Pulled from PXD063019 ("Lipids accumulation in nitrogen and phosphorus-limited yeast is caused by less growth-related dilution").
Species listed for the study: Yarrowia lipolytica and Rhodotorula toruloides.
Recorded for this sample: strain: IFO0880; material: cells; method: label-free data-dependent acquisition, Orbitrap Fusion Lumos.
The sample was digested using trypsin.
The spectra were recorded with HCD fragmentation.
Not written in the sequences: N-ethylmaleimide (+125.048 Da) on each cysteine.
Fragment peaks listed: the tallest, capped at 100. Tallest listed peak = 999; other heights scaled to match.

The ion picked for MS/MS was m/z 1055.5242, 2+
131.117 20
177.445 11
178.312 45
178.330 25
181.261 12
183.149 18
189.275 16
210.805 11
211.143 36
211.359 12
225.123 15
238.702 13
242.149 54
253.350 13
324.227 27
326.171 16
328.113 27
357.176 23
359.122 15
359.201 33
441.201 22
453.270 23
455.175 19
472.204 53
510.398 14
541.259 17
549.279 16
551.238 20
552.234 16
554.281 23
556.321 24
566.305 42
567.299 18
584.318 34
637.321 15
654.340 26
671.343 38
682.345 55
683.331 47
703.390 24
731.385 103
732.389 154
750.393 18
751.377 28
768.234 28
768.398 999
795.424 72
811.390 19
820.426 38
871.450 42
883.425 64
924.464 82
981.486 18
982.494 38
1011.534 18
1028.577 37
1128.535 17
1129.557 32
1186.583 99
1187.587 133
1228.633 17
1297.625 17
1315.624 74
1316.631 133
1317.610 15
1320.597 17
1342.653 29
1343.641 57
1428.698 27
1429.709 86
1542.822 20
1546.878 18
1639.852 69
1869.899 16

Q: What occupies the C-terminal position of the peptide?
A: S = serine.

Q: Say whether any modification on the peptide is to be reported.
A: No.

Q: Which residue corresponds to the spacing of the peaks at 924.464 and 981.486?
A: With a residue mass of 57.021, glycine (G) matches the gap of 57.022.

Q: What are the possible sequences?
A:
* LQDDPLLEGFVDPPSQRPS (almost certain)

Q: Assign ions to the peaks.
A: {"183.149": "internal-PL-CO", "211.143": "internal-PL", "225.123": "b(2)-NH3", "242.149": "b(2)", "324.227": "internal-PLL", "326.171": "internal-DPL", "328.113": "internal-DDP", "357.176": "b(3)", "359.201": "y(3)", "453.270": "internal-PLLE", "455.175": "b(4)-NH3", "472.204": "b(4)", "551.238": "b(5)-H2O", "552.234": "b(5)-NH3", "566.305": "internal-PPSQR", "654.340": "a(6)", "671.343": "y(6)", "682.345": "b(6)", "750.393": "y(7)-H2O", "751.377": "y(7)-NH3", "768.398": "y(7)", "795.424": "b(7)", "883.425": "y(8)", "924.464": "b(8)", "981.486": "b(9)", "982.494": "y(9)", "1129.557": "y(10)", "1186.583": "y(11)", "1187.587": "y(11) 13C", "1297.625": "y(12)-H2O", "1315.624": "y(12)", "1342.653": "b(12)", "1428.698": "y(13)"}

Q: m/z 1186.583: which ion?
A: Peak at m/z 1186.583, assigned y(11): the last 11 residues (GFVDPPSQRPS), charge 1+.

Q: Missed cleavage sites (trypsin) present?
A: Zero missed sites.